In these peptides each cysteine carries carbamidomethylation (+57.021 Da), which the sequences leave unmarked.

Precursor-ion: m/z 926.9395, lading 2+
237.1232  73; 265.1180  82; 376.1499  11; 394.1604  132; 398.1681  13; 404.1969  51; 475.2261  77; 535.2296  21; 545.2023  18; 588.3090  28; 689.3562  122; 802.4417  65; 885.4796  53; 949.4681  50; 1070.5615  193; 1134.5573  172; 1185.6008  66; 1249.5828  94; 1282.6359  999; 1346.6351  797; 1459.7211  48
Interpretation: TYELPDGQM[+15.9949]ITIGNER (high)
Mods: oxidation on M9 | Formula: C78H125N21O29S | Intensity explained: 96% | Cleavages seen: 10 of 15 | Protein: Actin (P53498) | Precursor neutral mass: 1851.864 Da | Order not shown by the fragments: T1-Y2, G7-Q8, G13-R16
Peak identities:
1282.6359 → y_12-CH4SO
1346.6351 → y_12
1070.5615 → y_10-CH4SO
1134.5573 → y_10
394.1604 → b_3
689.3562 → y_6
1249.5828 → y_11
265.1180 → b_2
475.2261 → y_4
237.1232 → a_2
802.4417 → y_7
885.4796 → y_8-CH4SO
949.4681 → y_8
1459.7211 → y_13
588.3090 → y_5
545.2023 → int(PDGQM[+15.9949])
398.1681 → int(PDGQ)
376.1499 → b_3-H2O

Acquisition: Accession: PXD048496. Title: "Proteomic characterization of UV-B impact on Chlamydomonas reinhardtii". Sample organism: Chlamydomonas reinhardtii. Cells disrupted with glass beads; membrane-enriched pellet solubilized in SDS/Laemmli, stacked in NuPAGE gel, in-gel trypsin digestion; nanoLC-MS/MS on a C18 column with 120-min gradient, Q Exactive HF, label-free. Proteolysis was carried out with trypsin. The spectra were recorded on Q Exactive HF.